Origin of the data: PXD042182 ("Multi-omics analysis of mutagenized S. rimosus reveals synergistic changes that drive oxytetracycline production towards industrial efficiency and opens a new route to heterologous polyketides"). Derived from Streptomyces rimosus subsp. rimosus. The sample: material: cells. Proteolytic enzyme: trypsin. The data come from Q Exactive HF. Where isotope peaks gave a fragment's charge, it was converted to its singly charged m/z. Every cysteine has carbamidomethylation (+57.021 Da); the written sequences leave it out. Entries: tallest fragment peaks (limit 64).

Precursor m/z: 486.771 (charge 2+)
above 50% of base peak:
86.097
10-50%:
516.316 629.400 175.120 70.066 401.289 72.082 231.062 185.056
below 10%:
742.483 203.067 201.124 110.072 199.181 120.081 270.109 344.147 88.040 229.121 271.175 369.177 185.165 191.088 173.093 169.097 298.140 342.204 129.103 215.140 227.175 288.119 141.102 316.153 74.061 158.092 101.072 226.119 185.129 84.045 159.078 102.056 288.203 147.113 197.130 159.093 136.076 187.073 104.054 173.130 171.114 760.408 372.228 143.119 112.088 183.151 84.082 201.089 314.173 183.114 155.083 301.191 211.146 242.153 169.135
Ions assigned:
m/z 175.120: y1 +R
m/z 288.203: y2 +I
m/z 401.289: y3 +L
m/z 516.316: y4 +D
m/z 629.400: y5 +L
m/z 742.483: y6 +L
m/z 231.062: b2 +DD
m/z 344.147: b3 +L
m/z 158.092: y1-NH3
m/z 271.175: y2-NH3
m/z 88.040: a1
m/z 203.067: a2
m/z 316.153: a3
m/z 199.181: internal-LL-CO
m/z 201.124: internal-DL-CO
m/z 227.175: internal-LL
m/z 229.121: internal-DL
m/z 342.204: internal-DLL
m/z 86.097: imm L/I
m/z 112.088: imm R-NH3
Call: DDLLDLIR
Posterior probability: 99%
Modifications: none
Chemical formula: C42H73N11O15
Matched intensity: 65%
Cleavages seen: 6 of 7
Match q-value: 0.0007
Organism: Streptomyces rimosus
Neutral mass: 971.527 Da
Order not fixed by the main ion series: none